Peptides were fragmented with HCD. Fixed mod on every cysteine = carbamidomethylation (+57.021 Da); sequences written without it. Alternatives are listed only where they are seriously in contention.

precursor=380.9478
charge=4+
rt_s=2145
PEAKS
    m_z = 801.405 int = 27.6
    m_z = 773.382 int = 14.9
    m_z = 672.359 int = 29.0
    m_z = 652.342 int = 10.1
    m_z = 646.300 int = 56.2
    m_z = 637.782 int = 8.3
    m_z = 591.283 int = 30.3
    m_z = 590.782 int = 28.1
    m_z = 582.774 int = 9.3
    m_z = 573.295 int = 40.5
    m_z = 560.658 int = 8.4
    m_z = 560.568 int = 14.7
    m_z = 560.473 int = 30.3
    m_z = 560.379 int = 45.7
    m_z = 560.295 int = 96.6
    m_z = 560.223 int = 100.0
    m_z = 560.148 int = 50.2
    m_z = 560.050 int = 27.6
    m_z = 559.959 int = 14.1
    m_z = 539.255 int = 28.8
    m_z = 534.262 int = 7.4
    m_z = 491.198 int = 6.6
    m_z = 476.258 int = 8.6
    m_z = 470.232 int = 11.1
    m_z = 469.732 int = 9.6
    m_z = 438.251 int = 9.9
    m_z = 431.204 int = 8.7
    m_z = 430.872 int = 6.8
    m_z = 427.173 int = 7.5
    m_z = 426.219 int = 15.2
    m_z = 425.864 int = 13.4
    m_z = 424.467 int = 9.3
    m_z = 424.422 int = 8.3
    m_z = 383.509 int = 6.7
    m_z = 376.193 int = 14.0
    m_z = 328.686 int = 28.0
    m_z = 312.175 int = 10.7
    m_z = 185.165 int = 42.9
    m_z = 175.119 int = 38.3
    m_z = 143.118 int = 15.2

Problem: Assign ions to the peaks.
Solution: 646.30 y_11-NH3²⁺ | 185.17 a_2 | 573.30 y_4 | 175.12 y_1 | 591.28 y_10²⁺ 13C | 672.36 y_5 | 590.78 y_10²⁺ | 801.41 y_6 | 426.22 y_3 | 470.23 y_7²⁺ 13C | 312.18 y_2 | 469.73 y_7²⁺

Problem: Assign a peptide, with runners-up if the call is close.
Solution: VLQNGAHEVFNHR
Confidence: 99%

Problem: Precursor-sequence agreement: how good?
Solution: The calculated m/z comes out at 380.9484, for an error of -1.5 ppm.

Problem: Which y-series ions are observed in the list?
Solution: y1, y2, y3, y4, y5, y6, y7 and y10.